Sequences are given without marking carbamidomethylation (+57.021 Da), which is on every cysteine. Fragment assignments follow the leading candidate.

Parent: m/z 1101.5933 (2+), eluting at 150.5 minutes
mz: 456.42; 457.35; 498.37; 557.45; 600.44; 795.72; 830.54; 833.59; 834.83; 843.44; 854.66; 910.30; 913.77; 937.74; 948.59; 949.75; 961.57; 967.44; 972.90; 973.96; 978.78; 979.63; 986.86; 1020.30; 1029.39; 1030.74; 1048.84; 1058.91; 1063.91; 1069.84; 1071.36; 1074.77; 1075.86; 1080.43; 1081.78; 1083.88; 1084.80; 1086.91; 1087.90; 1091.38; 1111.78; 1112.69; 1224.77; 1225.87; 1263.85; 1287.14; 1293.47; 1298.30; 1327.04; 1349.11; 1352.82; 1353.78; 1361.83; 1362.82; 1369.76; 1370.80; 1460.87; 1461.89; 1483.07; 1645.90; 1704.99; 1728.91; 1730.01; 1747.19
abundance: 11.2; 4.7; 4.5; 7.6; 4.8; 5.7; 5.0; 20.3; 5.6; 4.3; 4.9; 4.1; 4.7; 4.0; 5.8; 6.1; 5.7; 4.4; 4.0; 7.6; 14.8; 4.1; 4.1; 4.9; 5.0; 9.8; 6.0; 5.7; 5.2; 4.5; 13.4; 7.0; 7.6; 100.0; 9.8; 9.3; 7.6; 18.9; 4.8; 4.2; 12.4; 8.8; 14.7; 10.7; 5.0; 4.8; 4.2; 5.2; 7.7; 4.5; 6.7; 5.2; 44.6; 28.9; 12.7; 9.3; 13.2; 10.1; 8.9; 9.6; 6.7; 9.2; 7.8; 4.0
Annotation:
- y4, 456.42
- y5, 557.45
- y7, 833.59
- y8, 948.59
- y9, 1111.78
- y10, 1224.77
- y11, 1361.83
- y12, 1460.87
- y13 2+, 795.72
- y14, 1704.99
- y17 2+, 1030.74
- b4, 498.37
- b11, 1369.76
- b13, 1645.90
- b8-NH3, 961.57
- b14-H2O, 1728.91
- y4 13C, 457.35
- y9 13C, 1112.69
- y10 13C, 1225.87
- y11 13C, 1362.82
- b11 13C, 1370.80
- y12 13C, 1461.89
- b14-H2O 13C, 1730.01
Assignment: [Carbamyl]-VLELDEVHIYDLYTPLVK
Posterior probability: 0.80

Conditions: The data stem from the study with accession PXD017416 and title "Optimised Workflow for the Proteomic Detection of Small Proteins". Taxonomy: Bacillus subtilis subsp. subtilis str. 168. Sample conditions: strain: 168 trp+; material: cells; extract: Lys-C digest; method: LTQ Orbitrap Elite, CID. Precursors were fragmented using CID. Fragments were measured at unit resolution, so match them within 0.5 m/z.